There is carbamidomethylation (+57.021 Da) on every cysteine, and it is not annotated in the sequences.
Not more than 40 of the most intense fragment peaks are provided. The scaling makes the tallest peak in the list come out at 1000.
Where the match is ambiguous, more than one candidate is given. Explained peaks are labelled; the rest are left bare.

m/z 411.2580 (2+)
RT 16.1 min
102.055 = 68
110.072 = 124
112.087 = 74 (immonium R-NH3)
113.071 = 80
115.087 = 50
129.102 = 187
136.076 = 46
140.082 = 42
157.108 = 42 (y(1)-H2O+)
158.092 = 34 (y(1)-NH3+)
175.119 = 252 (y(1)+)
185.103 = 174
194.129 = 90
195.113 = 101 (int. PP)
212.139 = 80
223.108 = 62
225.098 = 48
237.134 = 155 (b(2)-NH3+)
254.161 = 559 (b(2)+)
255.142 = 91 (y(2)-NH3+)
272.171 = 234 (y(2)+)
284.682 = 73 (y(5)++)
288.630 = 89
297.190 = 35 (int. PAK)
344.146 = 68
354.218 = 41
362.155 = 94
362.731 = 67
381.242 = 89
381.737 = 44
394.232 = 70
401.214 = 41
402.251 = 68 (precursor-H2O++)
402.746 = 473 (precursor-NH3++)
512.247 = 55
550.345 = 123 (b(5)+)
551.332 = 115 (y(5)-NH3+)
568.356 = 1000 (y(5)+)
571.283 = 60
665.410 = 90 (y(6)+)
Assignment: RPPAKPR (90%)
Modifications: none | Molecular formula: C36H64N14O8 | Theoretical neutral mass: 820.5032 Da | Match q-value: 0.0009 | Source protein: Neuronal tyrosine-phosphorylated phosphoinositide-3-kinase adapter 1 (Nyap1, Q6PFX7) | Protein's organism: Mus musculus | Order not shown by the fragments: P3-K5

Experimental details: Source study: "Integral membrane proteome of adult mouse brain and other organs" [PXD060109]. The sample material stems from Mus musculus. Experimental condition: genotype: wild type; material: forebrain; extract: integral membrane fraction (carbonate-extracted); time: adult. The proteins underwent trypsin digestion.